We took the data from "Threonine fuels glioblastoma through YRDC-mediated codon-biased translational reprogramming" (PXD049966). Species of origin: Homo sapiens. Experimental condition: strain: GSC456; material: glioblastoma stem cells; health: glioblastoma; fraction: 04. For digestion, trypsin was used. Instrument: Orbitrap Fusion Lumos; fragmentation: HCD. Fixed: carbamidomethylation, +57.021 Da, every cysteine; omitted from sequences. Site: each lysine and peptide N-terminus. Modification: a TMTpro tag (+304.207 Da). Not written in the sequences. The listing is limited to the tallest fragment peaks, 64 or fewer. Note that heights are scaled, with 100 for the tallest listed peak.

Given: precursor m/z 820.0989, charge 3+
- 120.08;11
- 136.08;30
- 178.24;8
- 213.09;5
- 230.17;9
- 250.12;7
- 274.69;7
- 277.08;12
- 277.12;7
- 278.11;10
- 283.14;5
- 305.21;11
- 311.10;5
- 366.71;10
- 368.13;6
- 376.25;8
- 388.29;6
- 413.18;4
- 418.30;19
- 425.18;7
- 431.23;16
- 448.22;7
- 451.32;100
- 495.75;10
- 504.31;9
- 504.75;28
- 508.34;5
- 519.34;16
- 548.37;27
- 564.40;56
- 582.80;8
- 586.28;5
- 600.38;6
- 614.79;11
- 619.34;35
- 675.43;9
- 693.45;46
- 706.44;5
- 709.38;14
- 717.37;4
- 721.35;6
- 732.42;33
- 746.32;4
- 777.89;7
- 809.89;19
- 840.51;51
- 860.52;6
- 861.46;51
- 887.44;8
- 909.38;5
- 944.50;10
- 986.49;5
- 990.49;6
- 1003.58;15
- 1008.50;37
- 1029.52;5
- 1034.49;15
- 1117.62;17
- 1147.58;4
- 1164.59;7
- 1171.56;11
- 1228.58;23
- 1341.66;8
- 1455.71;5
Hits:
* AQDLEM(ox)YGINYFEIK (confidence 99%)
Modifications: oxidation on M6
Molecular formula: C100[13C]14H174N20[15N]4O33S
Cleavages seen: 14 of 14
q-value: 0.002
Protein: Ezrin (EZR, P15311)
Taxon: Homo sapiens
Precursor neutral mass: 2457.275 Da
Cleavage: one end was not made by the enzyme
Order taken from the database: none
Fragment annotation:
m/z 120.08: imm(F)
m/z 136.08: imm(Y)
m/z 250.12: internal NY-CO
m/z 277.08: internal EM(ox)
m/z 277.12: internal FE
m/z 278.11: internal NY
m/z 305.21: cleaved tag
m/z 311.10: internal M(ox)Y
m/z 368.13: internal M(ox)YG
m/z 376.25: b_1+
m/z 425.18: internal NYF
m/z 448.22: internal YGIN
m/z 451.32: y_1+
m/z 504.31: b_2+
m/z 564.40: y_2+
m/z 619.34: b_3+
m/z 675.43: y_3-H2O+
m/z 693.45: y_3+
m/z 732.42: b_4+
m/z 840.51: y_4+
m/z 861.46: b_5+
m/z 944.50: b_6-CH4SO+
m/z 990.49: b_6-H2O+
m/z 1003.58: y_5+
m/z 1008.50: b_6+
m/z 1117.62: y_6+
m/z 1164.59: b_8-CH4SO+
m/z 1171.56: b_7+
m/z 1228.58: b_8+
m/z 1341.66: b_9+
m/z 1455.71: b_10+